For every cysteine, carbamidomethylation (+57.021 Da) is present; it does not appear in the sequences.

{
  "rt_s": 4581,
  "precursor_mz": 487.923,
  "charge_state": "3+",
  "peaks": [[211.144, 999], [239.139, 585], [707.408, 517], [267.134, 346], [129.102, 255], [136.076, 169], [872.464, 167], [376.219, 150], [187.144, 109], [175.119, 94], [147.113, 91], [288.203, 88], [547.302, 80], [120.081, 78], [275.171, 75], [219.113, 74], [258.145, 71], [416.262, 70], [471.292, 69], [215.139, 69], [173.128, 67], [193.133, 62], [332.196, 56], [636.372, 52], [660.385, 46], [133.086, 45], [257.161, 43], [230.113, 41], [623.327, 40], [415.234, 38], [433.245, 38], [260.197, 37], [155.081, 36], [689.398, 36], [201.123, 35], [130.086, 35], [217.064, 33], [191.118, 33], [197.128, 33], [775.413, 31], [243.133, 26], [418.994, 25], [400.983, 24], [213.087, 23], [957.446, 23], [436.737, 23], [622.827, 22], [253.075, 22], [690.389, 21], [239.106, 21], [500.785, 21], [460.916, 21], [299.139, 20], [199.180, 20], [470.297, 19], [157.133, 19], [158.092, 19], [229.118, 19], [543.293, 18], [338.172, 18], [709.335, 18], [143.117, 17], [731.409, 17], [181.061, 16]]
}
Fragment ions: 872.464: y7 | 175.119: y1 | 288.203: y2 | 547.302: y4 | 416.262: y3 | 660.385: y5 | 775.413: y6 | 436.737: y7++ | 500.785: y8++ | 158.092: y1-NH3
Proposed peptide: M(+15.99)NSLKPDLMQLR
Posterior probability: 90%
Molecular formula: C61H108N18O19S2; Monoisotopic mass: 1460.7480 Da; Explained intensity: 12%; Backbone bonds with an ion: 8 of 11; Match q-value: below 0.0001; Organism: Homo sapiens

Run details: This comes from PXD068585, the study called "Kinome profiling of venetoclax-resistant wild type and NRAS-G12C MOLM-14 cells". This sample is of Homo sapiens origin. Recorded for this sample: strain: MOLM-14; material: cells; genotype: NRAS G12C; extract: multiplexed kinase inhibitor bead enrichment. The proteins had been digested by trypsin. Spectra were recorded on Q Exactive HF using HCD fragmentation.